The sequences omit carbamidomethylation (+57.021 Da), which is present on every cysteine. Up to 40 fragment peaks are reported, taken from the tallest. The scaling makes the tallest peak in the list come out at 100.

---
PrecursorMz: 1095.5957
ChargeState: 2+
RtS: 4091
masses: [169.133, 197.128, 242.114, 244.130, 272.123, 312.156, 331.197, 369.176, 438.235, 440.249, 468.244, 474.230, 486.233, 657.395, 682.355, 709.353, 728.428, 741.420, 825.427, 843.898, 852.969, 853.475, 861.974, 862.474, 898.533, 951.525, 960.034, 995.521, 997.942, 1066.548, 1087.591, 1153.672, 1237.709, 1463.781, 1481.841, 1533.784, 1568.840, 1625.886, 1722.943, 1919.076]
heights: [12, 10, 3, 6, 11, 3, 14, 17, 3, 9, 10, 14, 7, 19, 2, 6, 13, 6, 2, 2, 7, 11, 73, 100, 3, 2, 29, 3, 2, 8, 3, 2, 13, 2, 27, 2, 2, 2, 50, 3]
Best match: DGVPVPGSPFPLEAVAPTKPSK (secure, 99%)
Formula: C101H160N24O30 | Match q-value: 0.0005 | Protein match: Filamin-A (FLNA, P21333) | Residues: 1048-1069 | Termini: one end was not made by the enzyme | Order taken from the database: D1-V3, G7-S8, P9-F10, P11-E13, A14-V15, P17-K19, P20-K22
Assignments: 331.197: y_3; 657.395: y_6; 728.428: y_7; 898.533: y_9; 1237.709: y_12; 1481.841: y_14; 741.420: y_14²⁺; 1625.886: y_16; 1722.943: y_17; 861.974: y_17²⁺; 960.034: y_19²⁺; 272.123: b_3; 369.176: b_4; 468.244: b_5; 709.353: b_8; 1533.784: b_16; 852.969: y_17-H2O²⁺; 951.525: y_19-NH3²⁺; 244.130: a_3; 440.249: a_5; 169.133: VP-CO internal; 197.128: VP internal; 242.114: PGS internal; 438.235: PVPGS internal; 486.233: PGSPF internal; 853.475: y_17-H2O²⁺ 13C; 862.474: y_17²⁺ 13C

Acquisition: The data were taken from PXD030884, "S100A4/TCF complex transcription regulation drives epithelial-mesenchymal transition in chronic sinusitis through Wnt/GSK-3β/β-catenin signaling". The sample under study is from Homo sapiens. The sample: material: nasal mucosa tissue; clinical group: chronic rhinosinusitis. The peptides result from digestion with trypsin. Tandem mass spectra were obtained on Q Exactive HF by means of HCD fragmentation.